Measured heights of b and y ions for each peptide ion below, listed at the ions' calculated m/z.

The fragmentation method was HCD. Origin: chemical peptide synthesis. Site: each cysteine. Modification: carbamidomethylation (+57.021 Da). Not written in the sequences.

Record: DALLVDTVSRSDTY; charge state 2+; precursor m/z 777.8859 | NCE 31
• 182.081|6 [y1]
• 187.071|32 [b2]
• 283.129|10 [y2]
• 300.155|100 [b3]
• 413.239|34 [b4]
• 512.308|7 [b5]
• 641.289|4 [y5]
• 728.321|23 [y6]
• 827.389|11 [y7]
• 928.437|33 [y8]
• 1043.464|74 [y9]
• 1070.584|7 [b10]
• 1142.532|68 [y10]
• 1255.616|24 [y11]
• 1272.643|14 [b12]

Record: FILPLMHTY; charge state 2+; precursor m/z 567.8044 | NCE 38
• 182.081|7 [y1]
• 261.160|100 [b2]
• 283.129|11 [y2]
• 374.244|2 [b3]
• 381.186|28 [y6 2+]
• 420.188|57 [y3]
• 551.228|20 [y4]
• 664.312|12 [y5]
• 761.365|54 [y6]
• 874.449|18 [y7]

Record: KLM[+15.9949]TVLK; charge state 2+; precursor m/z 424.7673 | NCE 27
• 147.113|100 [y1]
• 242.186|15 [b2]
• 260.197|39 [y2]
• 295.173|3 [b5 2+]
• 359.265|4 [y3]
• 360.720|1 [y6 2+]
• 389.222|6 [b3]
• 460.313|10 [y4]
• 490.269|8 [b4]
• 589.338|43 [b5]
• 607.348|31 [y5]
• 702.422|44 [b6]
• 720.432|51 [y6]

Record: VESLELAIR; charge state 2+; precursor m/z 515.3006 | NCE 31
• 175.119|8 [y1]
• 229.118|30 [b2]
• 288.203|4 [y2]
• 316.150|7 [b3]
• 359.240|10 [y3]
• 401.245|1 [y7 2+]
• 472.324|20 [y4]
• 601.367|28 [y5]
• 714.451|14 [y6]
• 801.483|100 [y7]
• 930.525|20 [y8]

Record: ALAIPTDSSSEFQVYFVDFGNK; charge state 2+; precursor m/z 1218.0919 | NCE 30
• 147.113|2 [y1]
• 185.128|48 [b2]
• 256.166|100 [b3]
• 261.156|3 [y2]
• 318.177|9 [y3]
• 369.250|6 [b4]
• 465.246|15 [y4]
• 580.273|18 [y5]
• 679.341|11 [y6]
• 826.409|16 [y7]
• 989.473|24 [y8]
• 1033.971|10 [y18 2+]
• 1088.541|10 [y9]
• 1090.513|2 [y19 2+]
• 1216.600|5 [y10]
• 1363.668|7 [y11]
• 1492.711|2 [y12]
• 1579.743|3 [y13]
• 1666.775|2 [y14]

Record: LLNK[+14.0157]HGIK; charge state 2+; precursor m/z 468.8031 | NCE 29
• 147.113|50 [y1]
• 227.175|13 [b2]
• 317.218|13 [y3]
• 339.208|26 [b6 2+]
• 355.719|8 [y6 2+]
• 412.261|94 [y7 2+]
• 454.277|11 [y4]
• 596.388|10 [y5]
• 677.409|70 [b6]
• 710.431|100 [y6]
• 790.493|79 [b7]
• 823.515|22 [y7]

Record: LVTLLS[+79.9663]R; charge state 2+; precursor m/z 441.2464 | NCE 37
• 175.119|41 [y1]
• 213.160|100 [b2]
• 314.207|17 [b3]
• 342.117|5 [y2]
• 568.285|4 [y4]
• 669.333|16 [y5]

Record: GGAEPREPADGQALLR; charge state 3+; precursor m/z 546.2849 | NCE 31
• 115.050|2 [b2]
• 175.119|5 [y1]
• 186.087|12 [b3]
• 288.203|4 [y2]
• 315.130|6 [b4]
• 401.287|8 [y3]
• 470.764|2 [y9 2+]
• 472.324|19 [y4]
• 600.383|5 [y5]
• 613.336|2 [y11 2+]
• 657.404|15 [y6]
• 661.862|100 [y12 2+]
• 697.326|5 [b7]
• 726.384|9 [y13 2+]
• 761.902|7 [y14 2+]
• 772.431|14 [y7]
• 843.468|3 [y8]
• 865.416|4 [b9]
• 940.521|3 [y9]
• 980.443|4 [b10]
• 1037.465|2 [b11]

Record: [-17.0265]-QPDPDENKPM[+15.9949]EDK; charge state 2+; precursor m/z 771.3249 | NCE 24
• 147.113|6 [y1]
• 209.092|1 [b2]
• 262.140|8 [y2]
• 324.119|1 [b3]
• 391.182|2 [y3]
• 421.172|1 [b4]
• 503.729|2 [y8 2+]
• 536.199|8 [b5]
• 609.769|100 [y10 2+]
• 635.271|18 [y5]
• 665.241|5 [b6]
• 667.282|3 [y11 2+]
• 779.284|2 [b7]
• 877.408|5 [y7]
• 907.379|1 [b8]
• 1006.451|4 [y8]
• 1151.467|1 [b10]
• 1280.510|3 [b11]
• 1395.537|3 [b12]

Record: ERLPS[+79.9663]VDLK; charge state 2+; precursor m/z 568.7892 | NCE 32
• 147.113|49 [y1]
• 260.197|100 [y2]
• 286.151|9 [b2]
• 375.224|6 [y3]
• 399.235|12 [b3]
• 474.292|5 [y4]
• 496.288|1 [b4]
• 504.268|1 [y8 2+]
• 851.427|1 [y7]
• 877.382|8 [b7]
• 990.466|3 [b8]

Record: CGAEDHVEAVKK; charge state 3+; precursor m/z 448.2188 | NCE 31
• 147.113|51 [y1]
• 218.059|15 [b2]
• 275.208|24 [y2]
• 289.096|15 [b3]
• 335.616|17 [b6 2+]
• 405.745|17 [y7 2+]
• 445.313|15 [y4]
• 449.672|12 [b8 2+]
• 463.259|32 [y8 2+]
• 485.190|8 [b9 2+]
• 527.780|44 [y9 2+]
• 533.166|7 [b5]
• 563.299|53 [y10 2+]
• 574.356|35 [y5]
• 591.809|100 [y11 2+]
• 670.225|22 [b6]
• 673.424|22 [y6]
• 898.336|6 [b8]
• 925.510|6 [y8]
• 969.373|13 [b9]
• 1054.553|4 [y9]
• 1068.442|9 [b10]